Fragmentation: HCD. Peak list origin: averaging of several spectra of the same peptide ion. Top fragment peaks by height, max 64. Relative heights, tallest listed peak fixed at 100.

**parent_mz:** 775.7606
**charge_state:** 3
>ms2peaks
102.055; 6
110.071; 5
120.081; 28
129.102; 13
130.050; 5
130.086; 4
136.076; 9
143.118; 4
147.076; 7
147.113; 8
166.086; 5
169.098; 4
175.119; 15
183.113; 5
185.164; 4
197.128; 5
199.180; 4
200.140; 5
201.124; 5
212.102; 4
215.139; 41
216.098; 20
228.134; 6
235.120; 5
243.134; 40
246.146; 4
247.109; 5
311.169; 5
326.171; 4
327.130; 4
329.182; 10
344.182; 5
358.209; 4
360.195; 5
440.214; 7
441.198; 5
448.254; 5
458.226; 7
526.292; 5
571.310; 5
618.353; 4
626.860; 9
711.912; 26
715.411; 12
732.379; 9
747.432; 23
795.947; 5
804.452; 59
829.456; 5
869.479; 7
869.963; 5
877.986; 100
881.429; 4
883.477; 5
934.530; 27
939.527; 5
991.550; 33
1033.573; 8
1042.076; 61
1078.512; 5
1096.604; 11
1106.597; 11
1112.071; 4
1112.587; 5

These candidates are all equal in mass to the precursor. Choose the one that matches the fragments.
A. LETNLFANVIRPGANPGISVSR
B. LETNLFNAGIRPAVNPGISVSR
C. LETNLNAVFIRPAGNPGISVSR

LETNLFNAGIRPAVNPGISVSR, option B.

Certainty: confident, 99%
Peak identities: y1 at 175.12, y4 at 448.25, y6 at 618.35, y7 at 715.41, y7++ at 358.21, y8 at 829.46, y11 at 1096.60, y12++ at 626.86, y14++ at 711.91, y15++ at 747.43, y16++ at 804.45, y17++ at 877.99, y18++ at 934.53, y19++ at 991.55, y20++ at 1042.08, y21++ at 1106.60, b2 at 243.13, b3 at 344.18, b4 at 458.23, b5 at 571.31, y16-NH3++ at 795.95, y17-NH3++ at 869.48, b3-H2O at 326.17, b4-H2O at 440.21, b4-NH3 at 441.20, a2 at 215.14, PA internal at 169.10, IS-H2O internal at 183.11, NL-CO internal at 200.14, IS internal at 201.12, NP internal at 212.10, TN internal at 216.10, NL internal at 228.13, VNP internal at 311.17, TNL internal at 329.18, imm. E at 102.06, imm. F at 120.08